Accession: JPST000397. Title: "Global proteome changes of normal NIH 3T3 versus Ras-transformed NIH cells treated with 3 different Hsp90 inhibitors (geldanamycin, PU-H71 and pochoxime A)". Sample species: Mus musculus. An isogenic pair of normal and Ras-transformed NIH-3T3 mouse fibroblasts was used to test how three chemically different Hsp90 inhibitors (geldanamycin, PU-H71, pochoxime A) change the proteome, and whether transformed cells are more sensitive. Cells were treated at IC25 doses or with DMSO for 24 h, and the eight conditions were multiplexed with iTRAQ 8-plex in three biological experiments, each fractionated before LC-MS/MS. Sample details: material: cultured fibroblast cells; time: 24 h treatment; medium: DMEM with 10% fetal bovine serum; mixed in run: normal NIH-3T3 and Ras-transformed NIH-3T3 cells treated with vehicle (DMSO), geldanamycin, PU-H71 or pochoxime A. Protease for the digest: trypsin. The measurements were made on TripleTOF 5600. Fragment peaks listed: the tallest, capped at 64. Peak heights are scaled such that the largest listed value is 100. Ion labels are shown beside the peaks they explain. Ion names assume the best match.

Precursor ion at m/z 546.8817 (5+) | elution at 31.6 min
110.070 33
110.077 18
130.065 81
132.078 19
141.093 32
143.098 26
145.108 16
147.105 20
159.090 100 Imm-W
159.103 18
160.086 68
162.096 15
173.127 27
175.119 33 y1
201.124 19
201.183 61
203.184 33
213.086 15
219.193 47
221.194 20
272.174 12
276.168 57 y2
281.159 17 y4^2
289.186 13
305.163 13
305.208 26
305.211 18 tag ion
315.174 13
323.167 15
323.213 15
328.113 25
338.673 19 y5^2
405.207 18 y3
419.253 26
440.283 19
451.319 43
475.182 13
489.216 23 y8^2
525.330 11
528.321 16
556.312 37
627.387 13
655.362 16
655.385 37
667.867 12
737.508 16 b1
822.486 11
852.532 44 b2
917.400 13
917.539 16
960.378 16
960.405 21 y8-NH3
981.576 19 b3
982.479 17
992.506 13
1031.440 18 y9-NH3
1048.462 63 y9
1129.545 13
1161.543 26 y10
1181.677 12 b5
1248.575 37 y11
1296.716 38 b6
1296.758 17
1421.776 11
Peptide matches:
1) [iTRAQ8plex]-K[iTRAQ8plex]DELSDWSLAGEDDRETR | very high, 99%
Modified residues: an iTRAQ 8-plex tag on the N-terminus and an iTRAQ 8-plex tag on K1; Elemental formula: C101[13C]14H184N32[15N]2O42; Theoretical neutral mass: 2729.3718 Da; Error: +0.1 ppm; Matched intensity: 35%; Cleavages seen: 14 of 17; From protein: RNA-binding protein FXR1 (Fxr1, Q61584); Order taken from the database: L4-S5, G11-D13